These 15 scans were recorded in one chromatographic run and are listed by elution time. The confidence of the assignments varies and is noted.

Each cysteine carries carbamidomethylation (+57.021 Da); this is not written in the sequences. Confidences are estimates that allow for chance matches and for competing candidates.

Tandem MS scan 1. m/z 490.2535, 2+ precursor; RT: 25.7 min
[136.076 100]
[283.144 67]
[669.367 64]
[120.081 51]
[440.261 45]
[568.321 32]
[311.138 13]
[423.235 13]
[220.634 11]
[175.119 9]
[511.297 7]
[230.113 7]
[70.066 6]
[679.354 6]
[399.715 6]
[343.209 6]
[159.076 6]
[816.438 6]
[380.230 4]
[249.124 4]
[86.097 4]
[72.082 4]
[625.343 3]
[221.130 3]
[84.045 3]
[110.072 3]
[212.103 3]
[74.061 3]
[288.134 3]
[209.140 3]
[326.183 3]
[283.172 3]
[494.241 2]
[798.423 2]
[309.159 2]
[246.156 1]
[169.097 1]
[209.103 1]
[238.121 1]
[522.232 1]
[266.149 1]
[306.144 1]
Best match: YFTGAPPAR
Probability: 99%
Competing matches: none
Modifications: none
Monoisotopic mass: 978.4923 Da
Precursor neutral mass: 978.492 Da
Ions assigned: 70.066 [imm(P)], 74.061 [imm(T)], 120.081 [imm(F)], 136.076 [imm(Y)], 159.076 [int(TG)], 169.097 [int(AP)], 175.119 [y1], 212.103 [int(TGA-18)], 220.634 [y4^2], 221.130 [int(FT-28)], 230.113 [int(TGA)], 246.156 [y2], 249.124 [int(FT)], 266.149 [int(APP)], 283.144 [a2], 288.134 [int(FTG-18)], 306.144 [int(FTG)], 311.138 [b2], 326.183 [y3-17], 343.209 [y3], 399.715 [y8-18^2], 423.235 [y4-17], 440.261 [y4], 511.297 [y5], 522.232 [b5-18], 568.321 [y6], 669.367 [y7], 798.423 [y8-18], 816.438 [y8]

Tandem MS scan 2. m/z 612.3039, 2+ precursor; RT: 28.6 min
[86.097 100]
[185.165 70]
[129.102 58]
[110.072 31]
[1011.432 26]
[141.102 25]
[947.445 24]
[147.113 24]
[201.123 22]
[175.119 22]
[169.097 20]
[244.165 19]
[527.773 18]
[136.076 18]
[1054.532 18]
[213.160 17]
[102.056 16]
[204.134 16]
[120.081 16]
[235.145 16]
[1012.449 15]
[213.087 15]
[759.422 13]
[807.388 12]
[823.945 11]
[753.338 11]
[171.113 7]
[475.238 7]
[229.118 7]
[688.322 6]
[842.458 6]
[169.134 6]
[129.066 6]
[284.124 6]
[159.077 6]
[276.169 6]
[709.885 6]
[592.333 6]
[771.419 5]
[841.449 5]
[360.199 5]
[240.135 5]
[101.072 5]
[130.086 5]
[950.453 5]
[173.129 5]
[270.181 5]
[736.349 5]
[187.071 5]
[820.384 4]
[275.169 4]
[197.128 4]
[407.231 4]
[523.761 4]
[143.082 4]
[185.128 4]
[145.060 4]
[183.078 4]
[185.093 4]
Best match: IVGM(ox)AAEEYPK
Probability: 99%
Competing matches: none
Modifications: oxidation on M4
Monoisotopic mass: 1222.5904 Da
Protein match: Beta sliding clamp (dnaN, Q1DFQ6)
Precursor neutral mass: 1222.593 Da
Ions assigned: 86.097 [imm(L/I)], 102.056 [imm(E)], 129.102 [y1-18], 130.086 [y1-17], 136.076 [imm(Y)], 147.113 [y1], 185.165 [a2], 213.160 [b2], 244.165 [y2], 270.181 [b3], 407.231 [y3], 736.349 [y6], 807.388 [y7], 947.445 [y9-64]

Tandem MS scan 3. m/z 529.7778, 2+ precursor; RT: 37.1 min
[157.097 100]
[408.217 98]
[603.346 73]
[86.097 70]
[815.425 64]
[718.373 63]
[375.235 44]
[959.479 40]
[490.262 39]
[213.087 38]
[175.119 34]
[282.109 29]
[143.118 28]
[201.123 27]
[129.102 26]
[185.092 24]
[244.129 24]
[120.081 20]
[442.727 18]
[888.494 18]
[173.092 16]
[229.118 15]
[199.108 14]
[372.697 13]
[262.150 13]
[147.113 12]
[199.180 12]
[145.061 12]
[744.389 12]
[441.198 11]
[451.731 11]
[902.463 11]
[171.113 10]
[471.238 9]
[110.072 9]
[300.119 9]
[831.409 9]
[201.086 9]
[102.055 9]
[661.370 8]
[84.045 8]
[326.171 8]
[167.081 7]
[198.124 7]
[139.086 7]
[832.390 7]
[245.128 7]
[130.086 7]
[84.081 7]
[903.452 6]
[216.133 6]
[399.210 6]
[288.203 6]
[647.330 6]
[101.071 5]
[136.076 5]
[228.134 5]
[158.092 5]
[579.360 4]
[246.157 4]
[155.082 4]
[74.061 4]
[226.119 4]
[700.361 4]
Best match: VGSPDLDLSR
Probability: 99%
Competing matches: none
Modifications: none
Monoisotopic mass: 1057.5404 Da
Protein match: Iron ABC transporter, periplasmic iron-binding protein (MXAN_0770, Q1DE87)
Precursor neutral mass: 1057.541 Da
Ions assigned: 86.097 [imm(L/I)], 129.102 [a2], 139.086 [b2-18], 145.061 [int(GS)], 157.097 [b2], 158.092 [y1-17], 167.081 [int(SP-18)], 175.119 [y1], 185.092 [int(SP)], 201.123 [int(LS)], 213.087 [int(PD)], 216.133 [a3], 226.119 [b3-18], 229.118 [int(DL)], 244.129 [b3], 262.150 [y2], 282.109 [int(SPD-18)], 300.119 [int(SPD)], 326.171 [int(PDL)], 375.235 [y3], 399.210 [y7-18^2], 408.217 [y7^2], 441.198 [int(PDLD)], 442.727 [y8-18^2], 451.731 [y8^2], 471.238 [y9-18^2], 490.262 [y4], 603.346 [y5], 700.361 [y6-18], 718.373 [y6], 815.425 [y7], 902.463 [y8], 959.479 [y9]

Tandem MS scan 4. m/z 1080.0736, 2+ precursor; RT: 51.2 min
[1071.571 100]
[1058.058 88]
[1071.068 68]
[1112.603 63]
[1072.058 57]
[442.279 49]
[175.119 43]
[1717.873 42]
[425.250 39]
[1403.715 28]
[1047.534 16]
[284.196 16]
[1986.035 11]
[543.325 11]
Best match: LVAAGYGQMRPVSTNATPLGR
Probability: 90%
Competing matches: none
Modifications: none
Monoisotopic mass: 2158.1317 Da
Protein match: Chemotaxis MotB protein (MXAN_7037, Q1CWS3)
Precursor neutral mass: 2158.133 Da
Ions assigned: 175.119 [y1], 284.196 [b3], 425.250 [y4-17], 442.279 [y4], 543.325 [y5], 1047.534 [b10], 1071.068 [p-18^2], 1071.571 [p-17^2], 1112.603 [y11], 1717.873 [b17]

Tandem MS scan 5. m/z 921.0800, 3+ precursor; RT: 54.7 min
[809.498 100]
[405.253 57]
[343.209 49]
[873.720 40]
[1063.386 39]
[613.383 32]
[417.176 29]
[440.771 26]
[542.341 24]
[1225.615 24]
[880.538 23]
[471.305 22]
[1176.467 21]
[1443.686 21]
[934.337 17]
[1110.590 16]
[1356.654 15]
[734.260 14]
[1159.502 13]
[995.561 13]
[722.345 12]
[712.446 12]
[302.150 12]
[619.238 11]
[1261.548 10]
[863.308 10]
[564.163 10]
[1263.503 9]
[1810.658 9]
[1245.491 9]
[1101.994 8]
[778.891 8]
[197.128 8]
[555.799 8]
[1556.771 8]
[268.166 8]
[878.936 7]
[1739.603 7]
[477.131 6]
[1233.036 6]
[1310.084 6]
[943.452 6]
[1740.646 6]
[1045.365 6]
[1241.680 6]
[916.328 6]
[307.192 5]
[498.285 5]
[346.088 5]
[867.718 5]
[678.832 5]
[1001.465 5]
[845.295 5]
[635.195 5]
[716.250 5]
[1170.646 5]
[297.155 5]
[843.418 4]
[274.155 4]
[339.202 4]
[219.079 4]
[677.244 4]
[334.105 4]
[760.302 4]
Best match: AAPGFDSDDEAELSMDDDAPVAAKPAR
Probability: 99%
Competing matches: none
Modifications: none
Monoisotopic mass: 2760.2185 Da
Protein match: Pseudouridine synthase (rluB, Q1D5Q2)
Precursor neutral mass: 2760.218 Da
Ions assigned: 197.128 [int(PV)], 219.079 [int(SM)], 268.166 [int(APV)], 297.155 [b4], 302.150 [int(PGF)], 307.192 [y6^2], 334.105 [int(SMD)], 339.202 [int(APVA)], 343.209 [y3], 346.088 [int(DDD)], 405.253 [y8^2], 417.176 [int(PGFD)], 440.771 [y9^2], 471.305 [y4], 477.131 [int(MDDD)], 498.285 [y10^2], 542.341 [y5], 555.799 [y11^2], 613.383 [y6], 619.238 [int(PGFDSD)], 678.832 [y13^2], 712.446 [y7], 722.345 [y14^2], 778.891 [y15^2], 809.498 [y8], 843.418 [y16^2], 873.720 [y25^3], 878.936 [y17^2], 880.538 [y9], 943.452 [y18^2], 995.561 [y10], 1101.994 [y21^2], 1110.590 [y11], 1159.502 [y22^2], 1225.615 [y12], 1233.036 [y23^2], 1261.548 [y24^2], 1310.084 [y25^2], 1356.654 [y13], 1443.686 [y14], 1556.771 [y15]

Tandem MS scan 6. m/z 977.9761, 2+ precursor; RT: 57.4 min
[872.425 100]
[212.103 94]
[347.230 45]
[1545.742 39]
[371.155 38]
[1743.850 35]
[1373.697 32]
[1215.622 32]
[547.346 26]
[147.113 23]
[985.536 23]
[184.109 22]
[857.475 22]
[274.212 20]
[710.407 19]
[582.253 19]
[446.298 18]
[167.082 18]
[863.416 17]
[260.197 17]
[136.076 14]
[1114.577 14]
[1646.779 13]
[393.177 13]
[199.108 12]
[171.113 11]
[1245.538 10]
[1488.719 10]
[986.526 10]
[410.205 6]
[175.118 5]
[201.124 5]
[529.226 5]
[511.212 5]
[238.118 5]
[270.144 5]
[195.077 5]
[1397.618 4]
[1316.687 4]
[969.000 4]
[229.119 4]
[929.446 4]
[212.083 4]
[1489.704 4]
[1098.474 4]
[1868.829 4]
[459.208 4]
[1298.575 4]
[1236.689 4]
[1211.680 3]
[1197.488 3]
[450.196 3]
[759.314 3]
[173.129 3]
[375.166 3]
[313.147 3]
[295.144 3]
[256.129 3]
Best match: PNPTGDGTTEQFYTVSIK
Probability: 90%
Competing matches: none
Modifications: none
Monoisotopic mass: 1953.9320 Da
Precursor neutral mass: 1953.938 Da
Ions assigned: 136.076 [imm(Y)], 147.113 [y1], 171.113 [int(PT-28)], 173.129 [int(TV-28)], 184.109 [a2], 195.077 [b2-17], 199.108 [int(PT)], 201.124 [int(TV)], 212.103 [b2], 238.118 [int(PTG-18)], 256.129 [int(PTG)], 260.197 [y2], 347.230 [y3], 371.155 [int(PTGD)], 393.177 [b4-17], 410.205 [b4], 446.298 [y4], 450.196 [b5-17], 529.226 [int(PTGDGT)], 547.346 [y5], 582.253 [b6], 710.407 [y6], 857.475 [y7], 863.416 [y16-18^2], 872.425 [y16^2], 929.446 [y17^2], 985.536 [y8], 1098.474 [b11], 1114.577 [y9], 1215.622 [y10], 1245.538 [b12], 1373.697 [y12], 1488.719 [y13], 1545.742 [y14], 1646.779 [y15], 1743.850 [y16]

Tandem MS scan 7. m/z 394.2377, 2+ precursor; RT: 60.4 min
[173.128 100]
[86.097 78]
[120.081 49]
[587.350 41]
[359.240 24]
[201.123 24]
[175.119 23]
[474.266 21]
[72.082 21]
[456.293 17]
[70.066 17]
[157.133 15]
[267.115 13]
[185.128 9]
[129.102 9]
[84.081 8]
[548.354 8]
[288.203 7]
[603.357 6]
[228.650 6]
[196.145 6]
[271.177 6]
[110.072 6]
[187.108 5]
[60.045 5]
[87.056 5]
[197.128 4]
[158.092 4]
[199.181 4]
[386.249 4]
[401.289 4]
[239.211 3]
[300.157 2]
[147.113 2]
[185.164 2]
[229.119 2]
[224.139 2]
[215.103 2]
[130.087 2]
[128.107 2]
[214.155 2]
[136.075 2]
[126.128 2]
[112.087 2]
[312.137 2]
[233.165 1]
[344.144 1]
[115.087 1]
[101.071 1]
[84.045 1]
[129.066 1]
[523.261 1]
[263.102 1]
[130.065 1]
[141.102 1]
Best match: SLLDAIR
Probability: 60%
Competing matches: SILDALR (25%); SLLDALR (10%)
The I/L forms fit the peaks equally well.
Precursor neutral mass: 786.461 Da
Ions assigned for the leading candidate: 60.045 [a1], 86.097 [imm(L/I)], 112.087 [imm(R-17)], 157.133 [int(AI-28)], 158.092 [y1-17], 173.128 [a2], 175.119 [y1], 185.128 [int(AI)], 201.123 [b2], 229.119 [int(LD)], 271.177 [y2-17], 288.203 [y2], 300.157 [int(LDA)], 359.240 [y3], 474.266 [y4], 587.350 [y5]

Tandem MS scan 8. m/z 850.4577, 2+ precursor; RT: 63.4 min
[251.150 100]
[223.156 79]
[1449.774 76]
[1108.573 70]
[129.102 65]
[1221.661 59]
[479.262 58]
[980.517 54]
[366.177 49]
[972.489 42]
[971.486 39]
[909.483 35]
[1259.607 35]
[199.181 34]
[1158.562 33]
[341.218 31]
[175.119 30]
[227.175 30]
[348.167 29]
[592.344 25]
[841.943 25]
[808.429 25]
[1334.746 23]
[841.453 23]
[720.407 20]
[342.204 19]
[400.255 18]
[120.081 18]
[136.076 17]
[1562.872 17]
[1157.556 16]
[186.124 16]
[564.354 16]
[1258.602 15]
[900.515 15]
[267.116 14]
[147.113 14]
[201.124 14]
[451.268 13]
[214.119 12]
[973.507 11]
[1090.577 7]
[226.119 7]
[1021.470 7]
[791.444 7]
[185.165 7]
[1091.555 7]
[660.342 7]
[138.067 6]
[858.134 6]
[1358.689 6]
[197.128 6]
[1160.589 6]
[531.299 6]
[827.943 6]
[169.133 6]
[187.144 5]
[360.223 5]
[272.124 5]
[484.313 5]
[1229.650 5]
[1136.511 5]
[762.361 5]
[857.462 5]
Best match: HLDIIQATGGVYGSIR
Probability: 99%
Competing matches: none
Modifications: none
Monoisotopic mass: 1698.9053 Da
Protein match: Lipoprotein (MXAN_0962, Q1DDQ0)
Precursor neutral mass: 1698.901 Da
Ions assigned: 136.076 [imm(Y)], 175.119 [y1], 199.181 [int(II-28)], 201.124 [int(SI)], 214.119 [int(GGV)], 223.156 [a2], 227.175 [int(II)], 251.150 [b2], 342.204 [int(LDI)], 348.167 [b3-18], 366.177 [b3], 451.268 [a4], 479.262 [b4], 564.354 [a5], 592.344 [b5], 720.407 [b6], 791.444 [b7], 808.429 [y8], 841.453 [p-18^2], 841.943 [p-17^2], 909.483 [y9], 980.517 [y10], 1090.577 [y11-18], 1091.555 [y11-17], 1108.573 [y11], 1221.661 [y12], 1334.746 [y13], 1449.774 [y14], 1562.872 [y15]

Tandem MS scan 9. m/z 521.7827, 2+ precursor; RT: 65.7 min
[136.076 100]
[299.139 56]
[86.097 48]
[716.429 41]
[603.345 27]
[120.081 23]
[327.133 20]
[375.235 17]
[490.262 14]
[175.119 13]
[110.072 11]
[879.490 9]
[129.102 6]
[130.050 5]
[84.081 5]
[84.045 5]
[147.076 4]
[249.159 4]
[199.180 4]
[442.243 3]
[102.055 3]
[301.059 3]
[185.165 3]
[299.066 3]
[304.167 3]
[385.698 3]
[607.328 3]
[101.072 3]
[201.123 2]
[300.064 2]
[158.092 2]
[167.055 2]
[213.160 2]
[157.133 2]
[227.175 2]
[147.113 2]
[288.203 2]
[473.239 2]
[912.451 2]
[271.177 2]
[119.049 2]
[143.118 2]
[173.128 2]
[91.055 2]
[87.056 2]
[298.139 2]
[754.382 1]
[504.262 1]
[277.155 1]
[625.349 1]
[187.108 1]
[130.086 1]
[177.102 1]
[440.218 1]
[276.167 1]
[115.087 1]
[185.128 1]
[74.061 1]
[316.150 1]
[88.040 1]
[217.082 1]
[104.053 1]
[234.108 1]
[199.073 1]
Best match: YYILDSLR
Probability: 99%
Competing matches: none
Modifications: none
Monoisotopic mass: 1041.5495 Da
Protein match: Uncharacterized protein (MXAN_6698, Q1CXQ8)
Precursor neutral mass: 1041.551 Da
Ions assigned: 86.097 [imm(L/I)], 88.040 [imm(D)], 136.076 [imm(Y)], 158.092 [y1-17], 173.128 [int(SL-28)], 175.119 [y1], 199.180 [int(IL-28)], 201.123 [int(SL)], 227.175 [int(IL)], 249.159 [int(YI-28)], 271.177 [y2-17], 277.155 [int(YI)], 288.203 [y2], 298.139 [int(LDS-18)], 299.139 [a2], 316.150 [int(LDS)], 327.133 [b2], 375.235 [y3], 440.218 [b3], 473.239 [y4-17], 490.262 [y4], 603.345 [y5], 716.429 [y6], 879.490 [y7]

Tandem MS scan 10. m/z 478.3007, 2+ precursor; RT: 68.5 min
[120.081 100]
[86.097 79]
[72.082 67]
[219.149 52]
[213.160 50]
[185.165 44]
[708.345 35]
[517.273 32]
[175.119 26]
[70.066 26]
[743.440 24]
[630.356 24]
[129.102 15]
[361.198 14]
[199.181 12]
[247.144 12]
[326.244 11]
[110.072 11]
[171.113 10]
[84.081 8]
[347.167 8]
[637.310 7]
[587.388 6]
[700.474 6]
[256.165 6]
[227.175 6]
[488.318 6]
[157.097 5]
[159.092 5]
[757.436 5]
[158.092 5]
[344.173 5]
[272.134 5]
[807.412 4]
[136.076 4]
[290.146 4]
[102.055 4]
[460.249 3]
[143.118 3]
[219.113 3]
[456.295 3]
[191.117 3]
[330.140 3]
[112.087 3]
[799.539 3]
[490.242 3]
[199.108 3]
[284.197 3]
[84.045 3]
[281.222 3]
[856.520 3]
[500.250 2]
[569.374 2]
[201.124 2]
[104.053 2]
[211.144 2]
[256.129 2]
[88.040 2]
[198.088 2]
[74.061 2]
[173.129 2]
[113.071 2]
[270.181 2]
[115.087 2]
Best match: VLLLGLGDR
Probability: 99%
Competing matches: none
Modifications: none
Monoisotopic mass: 954.5862 Da
Protein match: Probable cytosol aminopeptidase (pepA, A0A7Y4IIM2)
Precursor neutral mass: 954.587 Da
Ions assigned: 72.082 [imm(V)], 86.097 [imm(L/I)], 88.040 [imm(D)], 112.087 [imm(R-17)], 143.118 [int(LG-28)], 158.092 [y1-17], 171.113 [int(LG)], 175.119 [y1], 185.165 [a2], 199.181 [int(LL-28)], 213.160 [b2], 227.175 [int(LL)], 272.134 [y2-18], 284.197 [int(LLG)], 290.146 [y2], 326.244 [b3], 330.140 [y3-17], 347.167 [y3], 460.249 [y4], 500.250 [y5-17], 517.273 [y5], 630.356 [y6], 743.440 [y7], 856.520 [y8]
Apparently also in the isolation window: FVAFEWR [z=2] - 247.144 [b2], 361.198 [y2], 490.242 [y3], 637.310 [y4], 708.345 [y5], 807.412 [y6]

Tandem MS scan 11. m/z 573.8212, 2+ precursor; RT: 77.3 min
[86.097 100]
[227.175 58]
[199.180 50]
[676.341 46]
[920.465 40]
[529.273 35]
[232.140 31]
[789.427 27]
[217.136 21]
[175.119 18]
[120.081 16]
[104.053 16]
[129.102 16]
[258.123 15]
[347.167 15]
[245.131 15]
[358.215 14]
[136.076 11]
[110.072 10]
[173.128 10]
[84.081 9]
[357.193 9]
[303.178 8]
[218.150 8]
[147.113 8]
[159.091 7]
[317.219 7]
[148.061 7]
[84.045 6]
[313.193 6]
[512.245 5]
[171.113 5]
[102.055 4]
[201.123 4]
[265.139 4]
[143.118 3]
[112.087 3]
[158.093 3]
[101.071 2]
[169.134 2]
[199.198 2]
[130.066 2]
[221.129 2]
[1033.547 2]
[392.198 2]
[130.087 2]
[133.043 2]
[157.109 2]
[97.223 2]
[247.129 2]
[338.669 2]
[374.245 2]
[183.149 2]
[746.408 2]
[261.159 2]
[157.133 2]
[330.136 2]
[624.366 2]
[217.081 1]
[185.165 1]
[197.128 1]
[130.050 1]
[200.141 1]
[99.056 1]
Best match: LLMIFPEGAR
Probability: 99%
Competing matches: none
Modifications: none
Monoisotopic mass: 1145.6267 Da
Protein match: Acyltransferase domain protein (MXAN_1596, Q1DBX5)
Precursor neutral mass: 1145.628 Da
Ions assigned: 84.045 [imm(E-18)], 86.097 [imm(L/I)], 102.055 [imm(E)], 104.053 [imm(M)], 112.087 [imm(R-17)], 120.081 [imm(F)], 157.109 [y1-18], 158.093 [y1-17], 175.119 [y1], 199.180 [a2], 217.136 [int(LM-28)], 227.175 [b2], 245.131 [int(LM)], 261.159 [int(IF)], 265.139 [y5^2], 303.178 [y3], 358.215 [b3], 392.198 [int(MIF)], 512.245 [y5-17], 529.273 [y5], 676.341 [y6], 789.427 [y7], 920.465 [y8], 1033.547 [y9]

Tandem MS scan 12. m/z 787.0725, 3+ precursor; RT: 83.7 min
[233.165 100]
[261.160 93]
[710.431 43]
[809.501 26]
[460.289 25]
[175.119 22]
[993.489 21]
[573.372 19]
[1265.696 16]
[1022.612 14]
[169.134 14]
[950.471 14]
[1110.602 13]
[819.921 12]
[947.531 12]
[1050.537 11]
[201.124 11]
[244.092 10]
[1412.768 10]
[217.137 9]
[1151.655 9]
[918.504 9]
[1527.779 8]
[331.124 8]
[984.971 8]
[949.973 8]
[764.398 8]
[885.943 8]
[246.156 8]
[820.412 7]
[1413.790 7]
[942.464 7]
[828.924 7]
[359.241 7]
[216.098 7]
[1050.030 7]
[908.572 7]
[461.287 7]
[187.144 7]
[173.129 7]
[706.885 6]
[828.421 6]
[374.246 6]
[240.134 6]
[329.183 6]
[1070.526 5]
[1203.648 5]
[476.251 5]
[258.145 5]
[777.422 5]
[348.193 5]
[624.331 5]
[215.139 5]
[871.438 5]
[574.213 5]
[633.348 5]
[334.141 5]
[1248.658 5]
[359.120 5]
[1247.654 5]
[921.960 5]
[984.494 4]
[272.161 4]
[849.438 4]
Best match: IFISGADQDFNENVVHLTLAR
Probability: 99%
Competing matches: none
Modifications: none
Monoisotopic mass: 2358.1968 Da
Protein match: Acyl-CoA dehydrogenase family protein (MXAN_0797, Q1DE63)
Precursor neutral mass: 2358.196 Da
Ions assigned: 173.129 [int(IS-28)], 175.119 [y1], 187.144 [int(LT-28)], 201.124 [int(IS)], 215.139 [int(LT)], 216.098 [int(SGA)], 233.165 [a2], 240.134 [int(ISG-18)], 244.092 [int(DQ)], 246.156 [y2], 258.145 [int(ISG)], 261.160 [b2], 329.183 [int(ISGA)], 331.124 [int(SGAD)], 348.193 [int(FIS)], 359.120 [int(DQD)], 359.241 [y3], 374.246 [b3], 460.289 [y4], 573.372 [y5], 633.348 [y11^2], 706.885 [y12^2], 710.431 [y6], 764.398 [y13^2], 809.501 [y7], 819.921 [y14-17^2], 828.421 [y14^2], 828.924 [y14^2 M+1], 885.943 [y15^2], 908.572 [y8], 949.973 [y17^2], 950.471 [b17^2], 984.971 [y18-17^2], 993.489 [y18^2], 1022.612 [y9], 1050.030 [y19^2], 1050.537 [y19^2 M+1], 1151.655 [y10], 1265.696 [y11], 1412.768 [y12], 1527.779 [y13]

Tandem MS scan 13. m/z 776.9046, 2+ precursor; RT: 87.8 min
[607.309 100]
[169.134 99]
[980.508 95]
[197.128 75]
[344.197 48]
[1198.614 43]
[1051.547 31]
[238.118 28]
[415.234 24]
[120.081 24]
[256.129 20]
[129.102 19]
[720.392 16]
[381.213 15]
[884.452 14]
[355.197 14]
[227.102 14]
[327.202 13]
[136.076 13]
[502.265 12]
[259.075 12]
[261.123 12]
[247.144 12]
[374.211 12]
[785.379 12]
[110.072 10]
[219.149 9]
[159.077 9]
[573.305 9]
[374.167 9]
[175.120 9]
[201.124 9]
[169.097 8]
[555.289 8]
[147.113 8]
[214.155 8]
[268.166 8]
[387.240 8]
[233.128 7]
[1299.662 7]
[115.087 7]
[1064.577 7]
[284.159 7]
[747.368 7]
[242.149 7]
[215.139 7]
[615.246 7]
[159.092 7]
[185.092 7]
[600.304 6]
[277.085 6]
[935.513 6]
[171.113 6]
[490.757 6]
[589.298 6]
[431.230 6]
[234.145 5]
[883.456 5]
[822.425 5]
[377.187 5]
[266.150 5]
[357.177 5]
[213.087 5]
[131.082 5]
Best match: ASPVFAPYLPEFSK
Probability: 99%
Competing matches: none
Modifications: none
Monoisotopic mass: 1551.7973 Da
Protein match: Acetyltransferase, GNAT family (MXAN_4594, Q1D3L1)
Precursor neutral mass: 1551.795 Da
Ions assigned: 120.081 [imm(F)], 129.102 [y1-18], 131.082 [a2], 136.076 [imm(Y)], 147.113 [y1], 159.077 [b2], 169.097 [int(AP)], 169.134 [int(PV-28)], 185.092 [int(SP)], 197.128 [int(PV)], 219.149 [int(VF-28)], 227.102 [int(PE)], 233.128 [int(PY-28)], 234.145 [y2], 238.118 [b3-18], 247.144 [int(VF)], 256.129 [b3], 261.123 [int(PY)], 266.150 [int(SPV-18)], 284.159 [int(SPV)], 327.202 [a4], 344.197 [int(PVF)], 355.197 [b4], 381.213 [y3], 415.234 [int(PVFA)], 431.230 [int(SPVF)], 490.757 [y8^2], 502.265 [b5], 555.289 [b6-18], 573.305 [b6], 589.298 [y5-18], 600.304 [int(PYLPE)], 607.309 [y5], 720.392 [y6], 747.368 [int(PYLPEF)], 883.456 [y7], 980.508 [y8], 1051.547 [y9], 1198.614 [y10]

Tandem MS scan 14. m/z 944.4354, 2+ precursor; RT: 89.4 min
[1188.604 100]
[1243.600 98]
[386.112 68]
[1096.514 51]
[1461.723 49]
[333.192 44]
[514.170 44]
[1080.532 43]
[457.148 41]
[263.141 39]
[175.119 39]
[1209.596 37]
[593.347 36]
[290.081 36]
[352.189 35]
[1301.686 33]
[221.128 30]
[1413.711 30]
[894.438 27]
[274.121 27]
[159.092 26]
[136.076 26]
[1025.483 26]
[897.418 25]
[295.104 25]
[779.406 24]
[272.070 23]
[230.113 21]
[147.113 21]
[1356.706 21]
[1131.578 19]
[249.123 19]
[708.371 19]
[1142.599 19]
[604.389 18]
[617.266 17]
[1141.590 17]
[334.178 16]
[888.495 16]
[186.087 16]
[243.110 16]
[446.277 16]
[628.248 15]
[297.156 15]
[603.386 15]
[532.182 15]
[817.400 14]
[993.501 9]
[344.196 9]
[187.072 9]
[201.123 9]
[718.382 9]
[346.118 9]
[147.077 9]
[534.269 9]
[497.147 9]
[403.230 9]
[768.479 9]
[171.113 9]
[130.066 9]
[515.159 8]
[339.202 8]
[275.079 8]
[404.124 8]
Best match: ECNAGIYSVDADFLWK
Probability: 99%
Competing matches: none
Modifications: only the fixed ones
Monoisotopic mass: 1886.8509 Da
Protein match: Bifunctional protein GlmU (glmU, Q1DCI1)
Precursor neutral mass: 1886.856 Da
Ions assigned: 136.076 [imm(Y)], 147.113 [y1], 159.092 [imm(W)], 171.113 [int(GI)], 186.087 [int(NA)], 187.072 [int(DA)], 243.110 [int(NAG)], 272.070 [b2-18], 275.079 [int(CN)], 290.081 [b2], 333.192 [y2], 334.178 [int(GIY)], 346.118 [int(CNA)], 386.112 [b3-18], 404.124 [b3], 446.277 [y3], 457.148 [b4-18], 514.170 [b5-18], 515.159 [b5-17], 532.182 [b5], 593.347 [y4], 708.371 [y5], 779.406 [y6], 894.438 [y7], 993.501 [y8], 1080.532 [y9], 1243.600 [y10], 1413.711 [y12]
Apparently also in the isolation window: GVASLCIGGGEGIALMVER [z=2] - 175.119 [y1], 403.230 [y3], 534.269 [y4], 888.495 [y8], 1131.578 [y11], 1188.604 [y12], 1301.686 [y13], 1461.723 [y14]

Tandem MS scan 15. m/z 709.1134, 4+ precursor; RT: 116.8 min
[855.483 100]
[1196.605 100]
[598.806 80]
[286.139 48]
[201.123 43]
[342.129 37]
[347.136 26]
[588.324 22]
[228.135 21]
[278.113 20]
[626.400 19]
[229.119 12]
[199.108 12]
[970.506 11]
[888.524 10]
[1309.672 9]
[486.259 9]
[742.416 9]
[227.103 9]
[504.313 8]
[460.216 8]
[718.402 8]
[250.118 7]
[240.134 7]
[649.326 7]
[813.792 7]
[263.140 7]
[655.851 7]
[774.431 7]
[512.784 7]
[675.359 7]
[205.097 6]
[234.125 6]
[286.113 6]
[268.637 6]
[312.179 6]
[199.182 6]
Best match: GIDISGLEYVINYSLPEDPAVYLHR
Probability: 90%
Competing matches: none
Modifications: none
Monoisotopic mass: 2832.4334 Da
Protein match: ATP-dependent helicase, DEAD/DEAH-box family (dedA, Q1D015)
Precursor neutral mass: 2832.424 Da
Ions assigned: 199.108 [int(PE-28)], 201.123 [int(IS)], 227.103 [int(PE)], 228.135 [int(IN)], 229.119 [int(ID)], 250.118 [int(NY-28)], 263.140 [int(YV)], 278.113 [int(NY)], 286.139 [b3], 312.179 [y2], 342.129 [int(PED)], 486.259 [b5], 588.324 [y4], 598.806 [y10^2], 855.483 [y7], 970.506 [y8], 1196.605 [y10]

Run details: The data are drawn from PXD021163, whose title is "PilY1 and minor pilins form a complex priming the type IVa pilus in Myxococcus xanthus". In terms of species, the sample is from Myxococcus xanthus DK 1622. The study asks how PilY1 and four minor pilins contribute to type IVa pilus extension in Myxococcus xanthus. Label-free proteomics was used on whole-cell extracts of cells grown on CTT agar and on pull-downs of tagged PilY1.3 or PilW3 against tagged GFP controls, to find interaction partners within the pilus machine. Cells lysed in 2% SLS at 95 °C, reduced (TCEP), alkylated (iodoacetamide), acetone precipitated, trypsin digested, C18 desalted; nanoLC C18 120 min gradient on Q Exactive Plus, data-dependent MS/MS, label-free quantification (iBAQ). Sample details: strain: DK1622 derivative. Protein digestion was performed with trypsin.